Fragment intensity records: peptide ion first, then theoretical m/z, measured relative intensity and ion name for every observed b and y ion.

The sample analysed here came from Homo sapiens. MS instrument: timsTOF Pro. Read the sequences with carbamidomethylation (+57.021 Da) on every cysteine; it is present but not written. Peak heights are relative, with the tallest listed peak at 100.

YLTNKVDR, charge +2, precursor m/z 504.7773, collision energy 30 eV
277.155	29.4 "b2"
290.146	41.7 "y2"
389.214	31.9 "y3"
492.245	10.8 "b4"
517.309	32.8 "y4"
620.340	7.4 "b5"
631.352	10.3 "y5"
732.400	100.0 "y6"
845.484	19.6 "y7"

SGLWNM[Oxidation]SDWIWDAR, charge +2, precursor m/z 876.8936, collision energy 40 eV
246.156	40.0 "y2"
258.145	24.3 "b3"
361.183	100.0 "y3"
444.224	26.2 "b4"
547.262	82.4 "y4"
558.267	27.6 "b5"
660.346	42.4 "y5"
705.302	33.3 "b6"
792.334	21.9 "b7"
846.426	41.4 "y6"
907.361	12.4 "b8"
961.453	29.1 "y7"
1048.485	40.5 "y8"
1093.441	25.7 "b9"
1195.520	36.2 "y9"
1206.525	41.4 "b10"
1309.563	5.7 "y10"
1495.642	11.4 "y11"

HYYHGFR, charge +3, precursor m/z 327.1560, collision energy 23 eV
258.638	71.9 "y4^2"
301.130	100.0 "b2"
379.209	60.5 "y3"
464.193	8.8 "b3"
516.268	82.5 "y4"
679.331	43.8 "y5"

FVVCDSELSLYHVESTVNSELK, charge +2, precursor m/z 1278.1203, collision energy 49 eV
260.197	31.8 "y2"
346.213	100.0 "b3"
590.314	80.3 "y5"
621.270	87.9 "b5"
689.383	34.8 "y6"
837.345	31.8 "b7"
1006.505	84.9 "y9"
1242.632	16.7 "y11"
1313.608	57.6 "b11"

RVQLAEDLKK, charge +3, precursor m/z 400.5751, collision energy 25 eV
256.177	22.0 "b2"
275.208	22.3 "y2"
384.235	49.3 "b3"
388.292	39.6 "y3"
497.319	100.0 "b4"
503.319	13.9 "y4"
568.357	25.1 "b5"
632.361	25.6 "y5"
697.399	6.7 "b6"
703.398	5.9 "y6"
812.426	15.6 "b7"

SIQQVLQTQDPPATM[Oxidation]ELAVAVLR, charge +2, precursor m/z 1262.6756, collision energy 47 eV
288.203	49.3 "y2"
387.271	50.7 "y3"
457.241	29.3 "b4"
458.309	67.1 "y4"
556.309	100.0 "b5"
557.377	7.9 "y5"
628.414	48.6 "y6"
669.393	38.6 "b6"
741.498	32.2 "y7"
797.452	22.9 "b7"
870.541	33.6 "y8"
898.499	37.9 "b8"
1026.558	25.7 "b9"
1141.585	67.1 "b10"
1286.714	35.7 "y12"
1383.766	32.9 "y13"
1498.793	19.3 "y14"
1507.775	28.6 "b14"

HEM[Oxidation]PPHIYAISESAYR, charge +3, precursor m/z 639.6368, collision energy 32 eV
267.109	29.6 "b2"
373.158	100.0 "b6^2"
409.219	14.8 "y3"
414.144	32.4 "b3"
429.700	60.1 "b7^2"
496.251	12.6 "y4"
511.197	31.1 "b4"
511.232	72.9 "b8^2"
546.750	90.6 "b9^2"
603.292	19.2 "b10^2"
608.250	17.3 "b5"
625.294	25.8 "y5"
646.808	23.0 "b11^2"
655.330	22.0 "y11^2"
703.857	23.9 "y12^2"
711.330	18.9 "b12^2"
712.326	47.2 "y6"
745.309	31.4 "b6"
752.383	23.3 "y13^2"
754.846	17.3 "b13^2"
790.364	28.0 "b14^2"
825.410	50.6 "y7"
825.901	27.1 "y14^2"
858.393	11.0 "b7"
890.422	26.1 "y15^2"
896.447	34.3 "y8"
1021.456	15.1 "b8"
1059.510	50.6 "y9"
1172.595	6.9 "y10"